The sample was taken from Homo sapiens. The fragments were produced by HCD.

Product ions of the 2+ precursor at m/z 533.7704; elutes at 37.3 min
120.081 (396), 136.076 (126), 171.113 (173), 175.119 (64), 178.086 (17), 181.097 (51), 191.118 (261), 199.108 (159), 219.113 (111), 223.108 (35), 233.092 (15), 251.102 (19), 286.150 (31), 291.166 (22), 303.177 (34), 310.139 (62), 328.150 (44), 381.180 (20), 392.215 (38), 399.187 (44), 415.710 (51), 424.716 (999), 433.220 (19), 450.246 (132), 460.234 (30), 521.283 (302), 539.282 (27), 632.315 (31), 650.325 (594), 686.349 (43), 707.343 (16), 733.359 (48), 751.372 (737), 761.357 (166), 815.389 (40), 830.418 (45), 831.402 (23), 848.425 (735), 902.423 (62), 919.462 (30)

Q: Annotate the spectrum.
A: {"y7++": 424.716, "y6": 751.372, "y7": 848.425, "y5": 650.325, "F immonium": 120.081, "y4": 521.283, "a2": 191.118, "PT-CO internal": 171.113, "PT internal": 199.108, "y3": 450.246, "b2": 219.113, "y1": 175.119, "PTE-H2O internal": 310.139, "y7-H2O++": 415.710, "PT-H2O internal": 181.097, "y6-H2O": 733.359, "y7-H2O": 830.418, "APTE internal": 399.187, "PTE internal": 328.150, "y2": 303.177, "y5-H2O": 632.315, "y2-NH3": 286.150, "y8": 919.462, "y8++": 460.234, "y7-NH3": 831.402, "y3-NH3": 433.220}

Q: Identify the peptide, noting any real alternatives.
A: FAPTEAFQR
Estimated confidence: almost certain, 99%
Also possible: n/a

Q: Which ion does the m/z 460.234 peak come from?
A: The peak at m/z 460.234 belongs to y8++, i.e. the last 8 residues (APTEAFQR), charge 2+.

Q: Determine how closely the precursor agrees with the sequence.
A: The m/z calculates to 533.7694, so the error is +1.8 ppm.

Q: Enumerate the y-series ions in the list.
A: y1, y2, y3, y4, y5, y6, y7 and y8.

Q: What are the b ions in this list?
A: b2.